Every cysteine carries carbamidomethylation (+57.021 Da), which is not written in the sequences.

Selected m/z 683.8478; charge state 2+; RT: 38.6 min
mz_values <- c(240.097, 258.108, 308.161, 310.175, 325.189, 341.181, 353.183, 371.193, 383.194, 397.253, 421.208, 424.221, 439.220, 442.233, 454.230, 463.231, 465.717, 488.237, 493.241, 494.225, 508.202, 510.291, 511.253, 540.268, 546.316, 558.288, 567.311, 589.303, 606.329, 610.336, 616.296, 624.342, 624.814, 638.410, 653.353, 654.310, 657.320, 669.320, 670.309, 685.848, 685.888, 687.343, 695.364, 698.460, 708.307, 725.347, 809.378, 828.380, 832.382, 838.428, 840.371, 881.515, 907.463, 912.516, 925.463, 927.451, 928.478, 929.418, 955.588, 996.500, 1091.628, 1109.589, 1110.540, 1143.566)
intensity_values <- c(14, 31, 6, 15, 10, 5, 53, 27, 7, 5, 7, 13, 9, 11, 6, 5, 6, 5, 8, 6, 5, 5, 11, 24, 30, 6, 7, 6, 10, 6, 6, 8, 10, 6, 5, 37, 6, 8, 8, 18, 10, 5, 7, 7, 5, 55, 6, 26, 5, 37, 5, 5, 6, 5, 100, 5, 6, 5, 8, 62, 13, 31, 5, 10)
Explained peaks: y2 (310.175) | y3 (439.220) | y4 (540.268) | y5 (654.310) | y6 (725.347) | y7 (838.428) | y8 (925.463) | y8++ (463.231) | y9 (996.500) | y10 (1109.589) | b2 (258.108) | b3 (371.193) | b4 (442.233) | b9 (928.478) | y3-H2O (421.208) | y6-NH3 (708.307) | y8-H2O (907.463) | y8-H2O++ (454.230) | b2-H2O (240.097) | b3-H2O (353.183) | b4-H2O (424.221) | b5-H2O (511.253) | b6-H2O (624.342) | b7-H2O (695.364) | internal NTEY (508.202)
Call: EQLASLANTEYK 99%
Modifications: none
Chemical formula: C59H95N15O22
Calculated monoisotopic mass: 1365.6776 Da
Precursor mass error: +2.5 ppm
Explained intensity: 65%
Cleavages seen: 9 of 11
Measured neutral mass: 1365.681 Da
Stretches of unproven order: E1-Q2, Y11-K12

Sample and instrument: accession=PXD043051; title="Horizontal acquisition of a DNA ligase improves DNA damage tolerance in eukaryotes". Material from Adineta vaga was analysed. Recorded for this sample: material: whole animal soluble protein extract. Protein digestion was performed with trypsin. The experiment used timsTOF Pro as its mass spectrometer.